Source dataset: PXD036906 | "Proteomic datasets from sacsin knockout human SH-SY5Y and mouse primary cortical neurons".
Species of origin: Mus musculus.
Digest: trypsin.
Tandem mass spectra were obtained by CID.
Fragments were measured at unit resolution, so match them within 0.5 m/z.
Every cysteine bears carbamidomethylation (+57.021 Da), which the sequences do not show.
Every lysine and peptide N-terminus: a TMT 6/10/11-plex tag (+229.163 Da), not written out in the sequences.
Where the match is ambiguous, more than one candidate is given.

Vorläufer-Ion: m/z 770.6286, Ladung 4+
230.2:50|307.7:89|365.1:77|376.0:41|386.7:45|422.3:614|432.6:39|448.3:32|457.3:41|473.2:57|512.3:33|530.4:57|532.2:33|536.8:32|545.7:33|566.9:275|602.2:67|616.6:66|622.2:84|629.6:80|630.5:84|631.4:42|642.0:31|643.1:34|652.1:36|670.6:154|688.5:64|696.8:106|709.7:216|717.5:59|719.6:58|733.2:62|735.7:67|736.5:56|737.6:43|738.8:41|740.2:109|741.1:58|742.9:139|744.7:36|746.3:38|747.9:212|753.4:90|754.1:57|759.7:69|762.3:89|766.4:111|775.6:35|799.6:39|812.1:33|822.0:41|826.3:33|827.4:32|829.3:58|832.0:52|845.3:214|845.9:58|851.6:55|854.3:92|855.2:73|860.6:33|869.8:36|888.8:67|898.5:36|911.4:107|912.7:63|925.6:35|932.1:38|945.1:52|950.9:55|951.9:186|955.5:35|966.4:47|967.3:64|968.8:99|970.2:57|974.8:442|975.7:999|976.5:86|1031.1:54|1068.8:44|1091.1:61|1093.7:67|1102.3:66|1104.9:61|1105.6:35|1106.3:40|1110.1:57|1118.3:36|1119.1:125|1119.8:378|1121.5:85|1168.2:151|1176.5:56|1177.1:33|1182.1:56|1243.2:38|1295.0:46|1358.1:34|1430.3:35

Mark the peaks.
422.3 → b6++
974.8 → y16++
566.9 → b8++
709.7 → y11++
845.3 → y14++
742.9 → b17+++
1119.1 → y18++
696.8 → b10++
854.3 → y7+
473.2 → y2+
530.4 → y3+
1176.5 → y19++
832.0 → b13++
457.3 → b3+
955.5 → b15++

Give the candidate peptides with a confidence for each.
GAVRDDCEQMTGLCSCRPGVAGPK - very high

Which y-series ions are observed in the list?
y2, y3, y7, y11, y14, y16, y18 and y19.

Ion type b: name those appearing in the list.
b3, b6, b8, b10, b13, b15 and b17.

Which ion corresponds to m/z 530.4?
m/z 530.4 is due to y3+, that is, the last 3 residues (GPK), charge 1+.